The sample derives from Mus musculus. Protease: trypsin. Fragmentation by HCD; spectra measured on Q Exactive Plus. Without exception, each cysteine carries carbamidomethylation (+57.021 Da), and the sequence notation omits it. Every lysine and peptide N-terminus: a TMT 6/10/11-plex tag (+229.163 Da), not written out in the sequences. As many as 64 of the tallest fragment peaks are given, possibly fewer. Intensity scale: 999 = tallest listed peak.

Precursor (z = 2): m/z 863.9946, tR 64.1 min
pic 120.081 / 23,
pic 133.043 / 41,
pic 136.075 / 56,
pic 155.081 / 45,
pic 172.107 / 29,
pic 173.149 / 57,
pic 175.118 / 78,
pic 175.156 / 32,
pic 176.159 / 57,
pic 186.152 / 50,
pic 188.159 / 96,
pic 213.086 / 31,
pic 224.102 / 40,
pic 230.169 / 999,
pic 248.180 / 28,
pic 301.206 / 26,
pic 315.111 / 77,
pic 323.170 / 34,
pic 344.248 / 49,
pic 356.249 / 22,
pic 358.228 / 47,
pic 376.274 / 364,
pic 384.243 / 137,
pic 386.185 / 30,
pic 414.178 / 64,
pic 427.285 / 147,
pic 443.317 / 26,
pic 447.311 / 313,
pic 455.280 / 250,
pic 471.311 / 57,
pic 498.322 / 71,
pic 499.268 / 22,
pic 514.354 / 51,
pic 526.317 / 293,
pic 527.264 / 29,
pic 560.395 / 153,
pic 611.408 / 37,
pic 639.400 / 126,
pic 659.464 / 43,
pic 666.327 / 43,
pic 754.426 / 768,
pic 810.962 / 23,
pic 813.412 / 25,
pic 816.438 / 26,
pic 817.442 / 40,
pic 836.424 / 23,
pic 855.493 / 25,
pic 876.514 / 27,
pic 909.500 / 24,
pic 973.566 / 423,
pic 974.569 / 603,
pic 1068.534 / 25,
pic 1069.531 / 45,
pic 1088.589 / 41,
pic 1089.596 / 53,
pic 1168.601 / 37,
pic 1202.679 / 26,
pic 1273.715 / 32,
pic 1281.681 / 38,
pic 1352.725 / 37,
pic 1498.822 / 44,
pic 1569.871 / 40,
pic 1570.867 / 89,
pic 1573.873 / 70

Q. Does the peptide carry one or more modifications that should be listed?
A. Modifications to report: none.

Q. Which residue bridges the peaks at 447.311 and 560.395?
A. The step is 113.084; leucine or isoleucine (L/I) has residue mass 113.084 and matches it.

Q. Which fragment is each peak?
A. y1 +K at 376.274 | y2 +A at 447.311 | y3 +I at 560.395 | y4 +V at 659.464 | y6 +GC at 876.514 | y7 +P at 973.566 | y8 +D at 1088.589 | b2 +PG at 384.243 | b3 +A at 455.280 | b4 +A at 526.317 | b5 +L at 639.400 | b6 +D at 754.426 | b9 +PGC at 1068.534 | a2 at 356.249 | a3 at 427.285 | a4 at 498.322 | a5 at 611.408 | internal-PG at 155.081 | internal-DP at 213.086 | internal-PGC at 315.111 | internal-PGCV at 414.178 | internal-PGCVI at 527.264 | imm. C(cam) at 133.043 | intact tag at 230.169 | y8 M+1 at 1089.596

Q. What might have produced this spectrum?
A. PGAALDPGCVIAK
Match probability: 99%

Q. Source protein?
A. Acetyl-CoA carboxylase 1 (Acaca, Q5SWU9), residues 804 to 816.

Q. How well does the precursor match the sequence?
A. The calculated m/z comes out at 863.9999, for an error of -6.2 ppm.